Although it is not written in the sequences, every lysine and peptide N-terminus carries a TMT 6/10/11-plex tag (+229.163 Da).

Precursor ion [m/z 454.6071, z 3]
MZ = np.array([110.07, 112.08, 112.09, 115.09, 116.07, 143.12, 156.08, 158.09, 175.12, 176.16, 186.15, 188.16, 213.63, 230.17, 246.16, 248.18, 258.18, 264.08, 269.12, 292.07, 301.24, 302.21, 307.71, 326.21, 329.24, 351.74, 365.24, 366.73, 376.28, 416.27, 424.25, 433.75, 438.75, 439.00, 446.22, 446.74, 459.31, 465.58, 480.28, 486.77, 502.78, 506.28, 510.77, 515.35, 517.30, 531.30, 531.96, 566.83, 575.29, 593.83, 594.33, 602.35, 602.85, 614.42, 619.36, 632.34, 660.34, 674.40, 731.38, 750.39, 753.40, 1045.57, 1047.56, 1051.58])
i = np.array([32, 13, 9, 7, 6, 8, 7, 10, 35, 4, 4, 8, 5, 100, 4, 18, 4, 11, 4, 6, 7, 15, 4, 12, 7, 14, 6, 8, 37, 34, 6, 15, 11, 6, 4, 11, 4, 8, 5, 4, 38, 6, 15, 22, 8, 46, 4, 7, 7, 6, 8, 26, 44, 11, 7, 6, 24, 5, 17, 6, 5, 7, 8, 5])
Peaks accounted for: y1 +K 376.28 | y4(2+) +AVR 351.74 | y7(2+) +SDE 517.30 | b1 +V 329.24 | b2 +S 416.27 | b3 +D 531.30 | b4 +E 660.34 | b5 +A 731.38 | y2-17 515.35 | y2-17(2+) 258.18 | y3-17 614.42 | y3-17(2+) 307.71 | a1 301.24 | a4 632.34 | imm. R-17 112.09 | tag ion 230.17
Candidate: VSDEAVRK - almost certain
Mods: only the fixed ones; Elemental formula: C53[13C]8H106N14[15N]2O18; Monoisotopic mass: 1360.8080 Da; Precursor mass error: -6.3 ppm; Explained intensity: 41%; Cleavages seen: 6 of 7; Observed mass: 1360.799 Da

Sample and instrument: The sample originates from Equus caballus. Recorded for this sample: strain: Warmblood; material: gluteus medius muscle; mixed groups: myofibrillar myopathy and control horses in one TMT10 set; extract: RIPA buffer protein extract, tryptic peptides. Enzyme: trypsin. MS used: Q Exactive HF.